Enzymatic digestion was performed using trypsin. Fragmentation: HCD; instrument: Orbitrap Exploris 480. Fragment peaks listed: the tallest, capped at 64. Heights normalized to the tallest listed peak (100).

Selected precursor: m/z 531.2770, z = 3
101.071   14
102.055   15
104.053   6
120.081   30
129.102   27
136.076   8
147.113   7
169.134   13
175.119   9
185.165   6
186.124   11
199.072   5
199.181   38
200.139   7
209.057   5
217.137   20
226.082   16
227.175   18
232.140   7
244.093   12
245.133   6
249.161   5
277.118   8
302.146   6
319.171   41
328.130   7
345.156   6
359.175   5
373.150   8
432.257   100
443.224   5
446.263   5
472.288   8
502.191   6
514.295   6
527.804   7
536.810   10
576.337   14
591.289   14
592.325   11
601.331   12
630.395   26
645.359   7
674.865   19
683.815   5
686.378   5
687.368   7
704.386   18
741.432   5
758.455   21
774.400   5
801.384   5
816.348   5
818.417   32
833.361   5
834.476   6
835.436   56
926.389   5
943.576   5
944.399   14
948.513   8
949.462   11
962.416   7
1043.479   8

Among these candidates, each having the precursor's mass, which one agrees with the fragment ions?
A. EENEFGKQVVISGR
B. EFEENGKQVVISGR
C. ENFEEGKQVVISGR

C, i.e. ENFEEGKQVVISGR.

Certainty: firm, 99%
Assigned peaks: {"y1": 175.12, "y2": 232.14, "y3": 319.17, "y4": 432.26, "y6": 630.40, "y7": 758.46, "y9": 943.58, "y9++": 472.29, "y10++": 536.81, "y11++": 601.33, "y12++": 674.87, "b2": 244.09, "b8": 962.42, "y3-NH3": 302.15, "y5-NH3": 514.30, "y7-NH3": 741.43, "y10-H2O++": 527.80, "y11-H2O++": 592.33, "b2-H2O": 226.08, "b3-H2O": 373.15, "b4-H2O": 502.19, "b7-H2O": 816.35, "b9-H2O": 1043.48, "a1": 102.06, "internal-GK": 186.12, "internal-FE": 277.12, "internal-EGKQ": 443.22, "immonium Q": 101.07, "immonium F": 120.08}
Likely also present: LMNLSGYHK (2+), giving y1 147.11, b2 245.13, b3 359.18, y5 591.29, y7 818.42, y8 949.46